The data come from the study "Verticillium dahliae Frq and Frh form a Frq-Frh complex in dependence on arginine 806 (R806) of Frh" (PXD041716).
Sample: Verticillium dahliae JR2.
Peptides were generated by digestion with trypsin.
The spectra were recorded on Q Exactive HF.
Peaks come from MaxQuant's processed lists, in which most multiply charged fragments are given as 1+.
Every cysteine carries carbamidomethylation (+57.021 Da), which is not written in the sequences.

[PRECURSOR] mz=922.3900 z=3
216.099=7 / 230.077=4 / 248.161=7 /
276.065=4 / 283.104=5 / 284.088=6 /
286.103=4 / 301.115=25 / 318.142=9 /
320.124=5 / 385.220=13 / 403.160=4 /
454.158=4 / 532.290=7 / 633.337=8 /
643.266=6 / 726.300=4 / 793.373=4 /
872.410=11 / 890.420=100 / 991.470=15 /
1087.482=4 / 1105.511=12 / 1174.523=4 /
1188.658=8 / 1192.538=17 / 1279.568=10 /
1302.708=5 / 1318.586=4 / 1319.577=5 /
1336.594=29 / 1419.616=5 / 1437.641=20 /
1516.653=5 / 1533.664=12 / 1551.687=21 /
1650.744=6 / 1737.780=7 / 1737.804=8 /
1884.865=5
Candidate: ANDCTW(diox)TFSVNTGSSNTPCTFHTK [0.85]
Mods: dioxidation on W6 | Elemental formula: C115H169N33O43S2 | Monoisotopic mass: 2764.1493 Da | Precursor mass error: -0.4 ppm | Share of listed intensity explained: 87% | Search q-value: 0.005 | Protein match: Small secreted protein (BJF96_g6691, A0A2J8D9Z8) | Observed mass: 2764.148 Da | Order not fixed by the main ion series: A1-D3, C4-T7, T23-K24
Assigned peaks: 216.099 -> internal NT, 230.077 -> internal ND, 248.161 -> y2, 276.065 -> internal DC, 283.104 -> b3-H2O, 284.088 -> b3-NH3, 301.115 -> b3, 320.124 -> internal TW(diox), 385.220 -> y3, 532.290 -> y4, 633.337 -> y5, 643.266 -> internal PCTFH, 793.373 -> y6, 872.410 -> y7-H2O, 890.420 -> y7, 991.470 -> y8, 1105.511 -> y9, 1174.523 -> y10-H2O, 1192.538 -> y10, 1279.568 -> y11, 1318.586 -> y12-H2O, 1319.577 -> y12-NH3, 1336.594 -> y12, 1419.616 -> y13-H2O, 1437.641 -> y13, 1533.664 -> y14-H2O, 1551.687 -> y14, 1650.744 -> y15, 1737.780 -> y16, 1884.865 -> y17